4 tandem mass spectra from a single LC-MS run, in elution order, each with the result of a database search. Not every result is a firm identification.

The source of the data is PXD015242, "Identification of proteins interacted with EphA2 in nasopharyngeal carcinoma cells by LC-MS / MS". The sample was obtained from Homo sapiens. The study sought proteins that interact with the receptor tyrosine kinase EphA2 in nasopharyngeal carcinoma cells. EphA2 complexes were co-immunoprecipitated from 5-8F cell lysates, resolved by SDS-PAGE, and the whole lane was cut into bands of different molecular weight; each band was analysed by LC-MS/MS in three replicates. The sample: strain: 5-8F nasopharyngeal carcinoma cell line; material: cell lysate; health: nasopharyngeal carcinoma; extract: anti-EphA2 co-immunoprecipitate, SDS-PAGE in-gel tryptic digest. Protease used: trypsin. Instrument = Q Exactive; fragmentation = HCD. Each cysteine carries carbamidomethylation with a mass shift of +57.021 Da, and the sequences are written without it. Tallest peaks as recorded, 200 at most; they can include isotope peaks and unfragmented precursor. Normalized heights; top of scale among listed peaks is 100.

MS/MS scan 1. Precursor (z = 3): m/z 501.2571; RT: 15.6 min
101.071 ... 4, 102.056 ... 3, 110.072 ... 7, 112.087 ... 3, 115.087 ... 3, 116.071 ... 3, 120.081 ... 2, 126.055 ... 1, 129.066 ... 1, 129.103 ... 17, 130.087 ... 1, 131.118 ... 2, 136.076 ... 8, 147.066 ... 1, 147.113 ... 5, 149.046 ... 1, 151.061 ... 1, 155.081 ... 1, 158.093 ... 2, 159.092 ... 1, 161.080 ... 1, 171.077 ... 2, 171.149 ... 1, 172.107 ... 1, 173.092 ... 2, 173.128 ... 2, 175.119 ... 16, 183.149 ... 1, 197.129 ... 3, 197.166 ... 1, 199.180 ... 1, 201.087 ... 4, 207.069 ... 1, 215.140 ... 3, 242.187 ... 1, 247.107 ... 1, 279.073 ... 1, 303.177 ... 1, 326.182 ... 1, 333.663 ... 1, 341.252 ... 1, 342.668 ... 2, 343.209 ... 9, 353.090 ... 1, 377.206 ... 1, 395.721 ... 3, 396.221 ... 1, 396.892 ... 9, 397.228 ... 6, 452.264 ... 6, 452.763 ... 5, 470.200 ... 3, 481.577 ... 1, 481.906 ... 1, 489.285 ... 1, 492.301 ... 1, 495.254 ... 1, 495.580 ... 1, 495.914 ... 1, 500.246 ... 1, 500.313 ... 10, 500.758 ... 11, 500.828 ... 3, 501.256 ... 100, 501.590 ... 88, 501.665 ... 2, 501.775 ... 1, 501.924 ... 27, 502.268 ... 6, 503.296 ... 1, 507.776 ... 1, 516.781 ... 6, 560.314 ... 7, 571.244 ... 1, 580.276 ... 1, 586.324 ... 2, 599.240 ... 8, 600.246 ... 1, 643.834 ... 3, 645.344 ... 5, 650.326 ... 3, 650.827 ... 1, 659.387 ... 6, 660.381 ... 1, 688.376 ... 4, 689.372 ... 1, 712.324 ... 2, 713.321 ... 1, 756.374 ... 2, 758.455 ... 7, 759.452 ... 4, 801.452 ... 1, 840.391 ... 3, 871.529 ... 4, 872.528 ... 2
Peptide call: [Gln->pyro-Glu]-QRDSEIMQQKQK
Posterior probability: 0.75
Measured neutral mass: 1500.749 Da
Fragment assignments:
- precursor+++, 501.256
- precursor+++ isotope, 501.590
- precursor+++ 2nd isotope, 501.924
- y1-H2O, 129.103
- b5, 599.240
- y7++, 452.264
- y8++, 516.781
- y5, 659.387
- y7++ isotope, 452.763
- y1, 147.113
- Imm-Q, 101.071
- Imm-R-NH3, 112.087
- y6++, 395.721
- b4, 470.200
- Imm-E, 102.056
- b6, 712.324
- precursor-H2O+++, 495.254
- y8-H2O++, 507.776
- precursor-NH3+++ isotope, 495.914
- b5 isotope, 600.246
- precursor-NH3+++, 495.580
- y6++ isotope, 396.221
- y1-NH3, 130.087

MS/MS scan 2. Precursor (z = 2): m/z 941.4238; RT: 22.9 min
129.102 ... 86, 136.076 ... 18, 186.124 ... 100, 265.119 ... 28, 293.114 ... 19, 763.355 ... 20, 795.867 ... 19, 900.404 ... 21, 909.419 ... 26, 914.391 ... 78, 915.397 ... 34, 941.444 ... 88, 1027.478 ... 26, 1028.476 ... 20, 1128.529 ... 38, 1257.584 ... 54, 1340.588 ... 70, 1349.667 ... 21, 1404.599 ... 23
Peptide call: YEGKM[Oxidation]ETLGENEYFR
Posterior probability: 0.90
PTMs: oxidation on M5 | Matched intensity: 59% | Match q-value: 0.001 | Protein: E3 ubiquitin-protein ligase CBL (CBL, P22681) | Residues: 102-116 | Measured neutral mass: 1880.833 Da
Fragment assignments:
- GK internal, 186.124
- y7, 914.391
- y10, 1257.584
- y9, 1128.529
- y7 isotope, 915.397
- a2, 265.119
- y8, 1027.478
- precursor-CH4SO++, 909.419
- y11, 1404.599
- y8 isotope, 1028.476
- b2, 293.114
- Imm-Y, 136.076

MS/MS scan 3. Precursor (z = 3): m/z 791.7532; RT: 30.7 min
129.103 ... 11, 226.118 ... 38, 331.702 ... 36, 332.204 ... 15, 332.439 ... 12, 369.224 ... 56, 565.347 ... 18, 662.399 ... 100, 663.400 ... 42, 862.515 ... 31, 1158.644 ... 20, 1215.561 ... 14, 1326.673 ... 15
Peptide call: VERPPSPFSM[Oxidation]APQASLPPVPPR
Posterior probability: 0.60
Measured neutral mass: 2372.238 Da
Fragment assignments:
- y6, 662.399
- y3, 369.224
- y6 isotope, 663.400
- PQ internal, 226.118
- y6++, 331.702
- y8, 862.515
- y11, 1158.644
- y5, 565.347
- y6++ isotope, 332.204
- b11, 1215.561

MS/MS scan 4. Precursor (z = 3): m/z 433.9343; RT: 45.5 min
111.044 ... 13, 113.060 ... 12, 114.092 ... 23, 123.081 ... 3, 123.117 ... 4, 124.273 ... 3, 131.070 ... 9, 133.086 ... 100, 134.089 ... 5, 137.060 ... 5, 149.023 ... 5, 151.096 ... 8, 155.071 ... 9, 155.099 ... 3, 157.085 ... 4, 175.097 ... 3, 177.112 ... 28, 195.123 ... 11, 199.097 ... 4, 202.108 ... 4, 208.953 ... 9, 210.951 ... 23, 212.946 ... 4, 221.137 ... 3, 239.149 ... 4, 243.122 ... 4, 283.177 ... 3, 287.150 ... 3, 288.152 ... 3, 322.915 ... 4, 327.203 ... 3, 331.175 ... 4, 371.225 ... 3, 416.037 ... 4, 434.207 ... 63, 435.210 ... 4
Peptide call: unidentified
Measured neutral mass: 1298.781 Da